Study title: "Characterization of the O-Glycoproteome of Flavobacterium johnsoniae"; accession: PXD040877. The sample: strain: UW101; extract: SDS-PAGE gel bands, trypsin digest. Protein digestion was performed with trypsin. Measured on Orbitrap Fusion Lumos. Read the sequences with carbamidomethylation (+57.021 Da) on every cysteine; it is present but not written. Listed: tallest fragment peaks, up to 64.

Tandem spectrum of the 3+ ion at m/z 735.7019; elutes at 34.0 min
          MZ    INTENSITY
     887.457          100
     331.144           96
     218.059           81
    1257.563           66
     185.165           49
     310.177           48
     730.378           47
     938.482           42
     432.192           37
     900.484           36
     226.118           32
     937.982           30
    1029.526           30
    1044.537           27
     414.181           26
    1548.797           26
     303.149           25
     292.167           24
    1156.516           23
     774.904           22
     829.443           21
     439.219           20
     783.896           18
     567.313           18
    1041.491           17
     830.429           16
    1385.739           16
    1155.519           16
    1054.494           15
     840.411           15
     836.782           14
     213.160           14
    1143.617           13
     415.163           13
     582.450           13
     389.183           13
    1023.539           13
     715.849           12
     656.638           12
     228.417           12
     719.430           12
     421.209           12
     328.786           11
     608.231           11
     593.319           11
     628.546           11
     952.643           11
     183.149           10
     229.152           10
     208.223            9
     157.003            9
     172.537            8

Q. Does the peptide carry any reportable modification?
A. No modification to report.

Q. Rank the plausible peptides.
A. CGLTPQYKDLEAVYKEYK
Confidence in the match: firm

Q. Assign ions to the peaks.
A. b2 (218.059) | internal-PQ (226.118) | y2-H2O (292.167) | a3 (303.149) | y2 (310.177) | b3 (331.144) | internal-PQY (389.183) | b4-H2O (414.181) | y3-H2O (421.209) | b4 (432.192) | y3 (439.219) | y4 (567.313) | y5 (730.378) | y12(2+) (774.904) | y6 (829.443) | y14(2+) (887.457) | y7 (900.484) | y15(2+) (937.982) | y15(2+) iso1 (938.482) | y8 (1029.526) | y11 (1385.739) | y12 (1548.797)